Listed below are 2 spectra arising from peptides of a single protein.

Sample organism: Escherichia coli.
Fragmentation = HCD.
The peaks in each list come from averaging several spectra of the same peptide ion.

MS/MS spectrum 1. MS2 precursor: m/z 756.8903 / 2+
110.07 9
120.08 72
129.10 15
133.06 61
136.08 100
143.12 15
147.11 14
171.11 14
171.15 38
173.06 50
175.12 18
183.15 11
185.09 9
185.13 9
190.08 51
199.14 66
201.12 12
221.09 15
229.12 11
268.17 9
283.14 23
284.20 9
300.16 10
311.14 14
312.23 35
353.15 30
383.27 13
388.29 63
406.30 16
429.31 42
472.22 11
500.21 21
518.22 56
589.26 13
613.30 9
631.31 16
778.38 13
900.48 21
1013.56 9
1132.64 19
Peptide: VVIAPSFADIFYGN
ID confidence: very high, 99%
Identified fragments: immonium F (120.08), y1 (133.06), immonium Y (136.08), a2 (171.15), y2-NH3 (173.06), internal PS (185.09), internal IA (185.13), y2 (190.08), b2 (199.14), internal DI-CO (201.12), internal YG (221.09), internal DI (229.12), internal FY-CO (283.14), internal VIA (284.20), internal ADI (300.16), internal FY (311.14), b3 (312.23), y3 (353.15), b4 (383.27), y4 (500.21), internal PSFAD (518.22), y5 (613.30), internal PSFADI (631.31), b9 (900.48), b10 (1013.56)

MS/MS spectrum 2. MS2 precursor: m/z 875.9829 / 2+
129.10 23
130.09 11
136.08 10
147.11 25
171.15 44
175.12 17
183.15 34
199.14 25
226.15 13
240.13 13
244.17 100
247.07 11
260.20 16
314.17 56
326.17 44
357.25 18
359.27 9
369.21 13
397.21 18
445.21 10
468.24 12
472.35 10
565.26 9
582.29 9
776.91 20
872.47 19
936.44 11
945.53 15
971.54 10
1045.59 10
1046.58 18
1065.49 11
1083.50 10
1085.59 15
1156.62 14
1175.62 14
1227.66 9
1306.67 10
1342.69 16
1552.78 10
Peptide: VVPLDAANVDTDAIIPK
ID confidence: very high, 99%
Identified fragments: y1-H2O (129.10), y1-NH3 (130.09), y1 (147.11), a2 (171.15), b2 (199.14), y2-H2O (226.15), y2 (244.17), internal PLD (326.17), y3 (357.25), internal PLDA (397.21), internal PLDAA (468.24), internal PLDAAN (582.29), y15++ (776.91), y8 (872.47), y9 (971.54), y10 (1085.59), y11 (1156.62), y12 (1227.66), y13 (1342.69)

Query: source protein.
3-isopropylmalate dehydratase small subunit (leuD, P30126).

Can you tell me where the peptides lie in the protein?
VVPLDAANVDTDAIIPK (12-28), VVIAPSFADIFYGN (100-113).

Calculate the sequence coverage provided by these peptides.
Residue count: 31 covered of 201 total (15%).